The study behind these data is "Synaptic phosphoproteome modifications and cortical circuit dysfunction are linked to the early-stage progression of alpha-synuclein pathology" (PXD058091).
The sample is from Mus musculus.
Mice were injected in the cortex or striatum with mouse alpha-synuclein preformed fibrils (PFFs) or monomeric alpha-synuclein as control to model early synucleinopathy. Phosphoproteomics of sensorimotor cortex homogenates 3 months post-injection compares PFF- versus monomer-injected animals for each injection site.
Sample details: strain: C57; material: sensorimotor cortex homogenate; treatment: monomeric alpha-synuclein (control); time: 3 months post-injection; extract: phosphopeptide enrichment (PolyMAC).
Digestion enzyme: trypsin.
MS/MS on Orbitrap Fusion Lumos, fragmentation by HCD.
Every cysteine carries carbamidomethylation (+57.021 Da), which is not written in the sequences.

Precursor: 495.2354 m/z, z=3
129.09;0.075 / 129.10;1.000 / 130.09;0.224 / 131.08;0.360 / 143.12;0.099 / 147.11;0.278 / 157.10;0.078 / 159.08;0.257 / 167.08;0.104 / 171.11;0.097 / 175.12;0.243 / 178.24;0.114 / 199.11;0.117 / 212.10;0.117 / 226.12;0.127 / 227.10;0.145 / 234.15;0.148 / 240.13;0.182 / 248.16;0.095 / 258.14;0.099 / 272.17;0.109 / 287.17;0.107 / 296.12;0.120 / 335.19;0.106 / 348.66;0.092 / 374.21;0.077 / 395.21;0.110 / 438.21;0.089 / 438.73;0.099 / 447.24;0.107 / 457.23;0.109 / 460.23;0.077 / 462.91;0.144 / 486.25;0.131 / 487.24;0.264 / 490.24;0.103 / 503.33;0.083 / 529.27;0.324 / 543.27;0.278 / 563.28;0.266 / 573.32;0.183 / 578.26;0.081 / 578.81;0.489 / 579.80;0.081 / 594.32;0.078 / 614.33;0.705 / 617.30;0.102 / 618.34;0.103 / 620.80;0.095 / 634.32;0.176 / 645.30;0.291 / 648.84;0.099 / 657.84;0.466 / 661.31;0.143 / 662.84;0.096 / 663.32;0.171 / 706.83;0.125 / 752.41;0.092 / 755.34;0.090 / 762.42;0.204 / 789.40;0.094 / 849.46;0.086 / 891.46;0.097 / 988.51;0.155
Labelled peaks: {"147.11": "y(1)", "234.15": "y(2)", "335.19": "y(3)", "563.28": "y(5)", "634.32": "y(6)", "762.42": "y(7)", "891.46": "y(8)", "988.51": "y(9)", "578.26": "y(10)²⁺", "706.83": "y(13)²⁺", "159.08": "b(2)", "129.10": "y(1)-H2O", "130.09": "y(1)-NH3", "617.30": "y(6)-NH3", "486.25": "y(9)-NH3²⁺", "529.27": "y(10)-H3PO4²⁺", "578.81": "y(11)-H3PO4²⁺", "614.33": "y(12)-H3PO4²⁺", "657.84": "y(13)-H3PO4²⁺", "212.10": "b(3)-H2O", "752.41": "b(8)-H3PO4", "131.08": "a(2)", "143.12": "internal AV-CO", "171.11": "internal AV", "199.11": "internal PE-CO", "227.10": "internal PE", "240.13": "internal EK-H2O", "258.14": "internal EK"}
Putative peptide: ASAVS[Phospho]PEKAPMTSK (high)
PTMs: phosphorylation on S5 | Molecular formula: C59H103N16O24PS | Theoretical neutral mass: 1482.6789 Da | Mass error: +3.7 ppm | Matched intensity: 60% | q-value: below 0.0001 | Protein: Treacle protein (Tcof1, O08784) | Organism: Mus musculus | Measured neutral mass: 1482.684 Da | Order taken from the database: A3-V4, P10-M11